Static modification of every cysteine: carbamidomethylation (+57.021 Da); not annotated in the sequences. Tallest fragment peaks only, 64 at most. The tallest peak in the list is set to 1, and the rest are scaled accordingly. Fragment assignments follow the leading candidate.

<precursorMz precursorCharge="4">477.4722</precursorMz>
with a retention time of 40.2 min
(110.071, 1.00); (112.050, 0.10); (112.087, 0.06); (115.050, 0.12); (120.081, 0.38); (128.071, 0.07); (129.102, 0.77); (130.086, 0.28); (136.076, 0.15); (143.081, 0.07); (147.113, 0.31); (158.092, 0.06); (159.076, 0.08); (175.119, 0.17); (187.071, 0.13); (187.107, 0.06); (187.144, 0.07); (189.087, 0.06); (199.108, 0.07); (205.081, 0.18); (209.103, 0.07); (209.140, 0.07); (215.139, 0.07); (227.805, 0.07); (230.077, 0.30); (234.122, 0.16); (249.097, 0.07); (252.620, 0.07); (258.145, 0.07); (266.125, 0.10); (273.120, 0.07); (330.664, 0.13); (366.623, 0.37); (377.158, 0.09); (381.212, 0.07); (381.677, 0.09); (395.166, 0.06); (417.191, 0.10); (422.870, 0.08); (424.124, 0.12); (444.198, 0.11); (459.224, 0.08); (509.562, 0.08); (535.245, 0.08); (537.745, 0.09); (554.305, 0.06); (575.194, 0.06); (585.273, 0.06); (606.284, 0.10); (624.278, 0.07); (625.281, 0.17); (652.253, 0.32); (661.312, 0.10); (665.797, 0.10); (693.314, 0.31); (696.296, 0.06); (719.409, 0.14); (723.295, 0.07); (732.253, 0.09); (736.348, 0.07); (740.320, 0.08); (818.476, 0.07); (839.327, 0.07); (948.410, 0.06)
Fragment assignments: imm(H) = 110.071 | imm(F) = 120.081 | y1-H2O = 129.102 | y1-NH3 = 130.086 | y1 = 147.113 | b2-NH3 = 249.097 | b2 = 266.125 | b5 2+ = 330.664 | b3-H2O = 377.158 | y3 = 381.212 | y6 2+ = 381.677 | b3 = 395.166 | y7 2+ = 417.191 | y12 3+ = 459.224 | b13 3+ = 509.562 | b9 2+ = 537.745 | y11 2+ = 624.278 | y5 = 625.281 | y8 = 948.410
Top candidate: HQEHKGEIDAHEDSFK
P(correct): 0.99
Modifications: none
Calculated monoisotopic mass: 1905.8606 Da
Precursor error: -0.4 ppm
Share of listed intensity explained: 45%
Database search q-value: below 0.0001
Protein: Spectrin alpha chain, non-erythrocytic 1 (Sptan1, P16546)
Protein positions: 403-418
Stretches of unproven order: H1-Q2, G6-I8, E12-D13, S14-F15

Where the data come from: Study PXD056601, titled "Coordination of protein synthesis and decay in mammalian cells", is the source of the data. Taxon: Mus musculus. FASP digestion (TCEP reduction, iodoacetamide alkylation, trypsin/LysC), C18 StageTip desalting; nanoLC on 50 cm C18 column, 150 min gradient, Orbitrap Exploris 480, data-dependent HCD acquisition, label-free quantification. The peptides result from digestion with trypsin. The peptide ions were fragmented by HCD; the mass spectrometer was Orbitrap Exploris 480.